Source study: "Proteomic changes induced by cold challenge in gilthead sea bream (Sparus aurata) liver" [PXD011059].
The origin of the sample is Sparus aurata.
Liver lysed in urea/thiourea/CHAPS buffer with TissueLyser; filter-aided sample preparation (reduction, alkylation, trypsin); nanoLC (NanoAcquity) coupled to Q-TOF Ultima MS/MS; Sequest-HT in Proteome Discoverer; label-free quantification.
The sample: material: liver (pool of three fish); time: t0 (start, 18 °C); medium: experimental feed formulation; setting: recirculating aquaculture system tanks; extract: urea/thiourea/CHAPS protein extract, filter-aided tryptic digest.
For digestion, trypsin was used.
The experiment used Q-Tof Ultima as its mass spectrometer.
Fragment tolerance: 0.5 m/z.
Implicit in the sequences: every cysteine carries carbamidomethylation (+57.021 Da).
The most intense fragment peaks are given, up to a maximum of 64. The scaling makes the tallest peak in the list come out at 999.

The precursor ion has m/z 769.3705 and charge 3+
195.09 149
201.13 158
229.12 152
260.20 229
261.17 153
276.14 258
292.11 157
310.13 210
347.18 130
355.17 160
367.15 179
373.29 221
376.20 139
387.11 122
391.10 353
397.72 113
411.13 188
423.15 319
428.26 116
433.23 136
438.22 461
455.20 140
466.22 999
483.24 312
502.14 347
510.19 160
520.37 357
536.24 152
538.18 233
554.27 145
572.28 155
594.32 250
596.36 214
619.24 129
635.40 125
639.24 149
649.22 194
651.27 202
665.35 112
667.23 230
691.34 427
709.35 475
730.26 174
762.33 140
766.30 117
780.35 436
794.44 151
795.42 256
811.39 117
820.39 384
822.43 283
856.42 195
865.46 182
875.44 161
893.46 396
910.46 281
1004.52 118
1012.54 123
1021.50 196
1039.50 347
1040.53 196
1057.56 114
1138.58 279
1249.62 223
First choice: HGDGVKDIAFQVEDCDFLIK, probability 99%
PTMs: only the fixed ones | Molecular formula: C102H156N26O33S | Organism: Sparus aurata | Order not shown by the fragments: H1-G2, F10-Q11, I19-K20
Annotation:
195.09 149 b2
201.13 158 unassigned
229.12 152 unassigned
260.20 229 y2
261.17 153 unassigned
276.14 258 unassigned
292.11 157 b3-H2O
310.13 210 b3
347.18 130 unassigned
355.17 160 b7++
367.15 179 b4
373.29 221 y3
376.20 139 unassigned
387.11 122 unassigned
391.10 353 unassigned
397.72 113 unassigned
411.13 188 unassigned
423.15 319 unassigned
428.26 116 unassigned
433.23 136 unassigned
438.22 461 a5 or b9-H2O++
455.20 140 unassigned
466.22 999 b5
483.24 312 unassigned
502.14 347 unassigned
510.19 160 unassigned
520.37 357 y4
536.24 152 unassigned
538.18 233 unassigned
554.27 145 unassigned
572.28 155 unassigned
594.32 250 b6
596.36 214 unassigned
619.24 129 unassigned
635.40 125 y5
639.24 149 unassigned
649.22 194 unassigned
651.27 202 unassigned
665.35 112 unassigned
667.23 230 unassigned
691.34 427 b7-H2O
709.35 475 b7
730.26 174 unassigned
762.33 140 unassigned
766.30 117 unassigned
780.35 436 unassigned
794.44 151 a8
795.42 256 y6
811.39 117 unassigned
820.39 384 unassigned
822.43 283 b8
856.42 195 unassigned
865.46 182 a9
875.44 161 b9-H2O
893.46 396 b9
910.46 281 y7
1004.52 118 unassigned
1012.54 123 unassigned
1021.50 196 y8-H2O
1039.50 347 y8
1040.53 196 unassigned
1057.56 114 unassigned
1138.58 279 y9
1249.62 223 b12-H2O or y10-NH3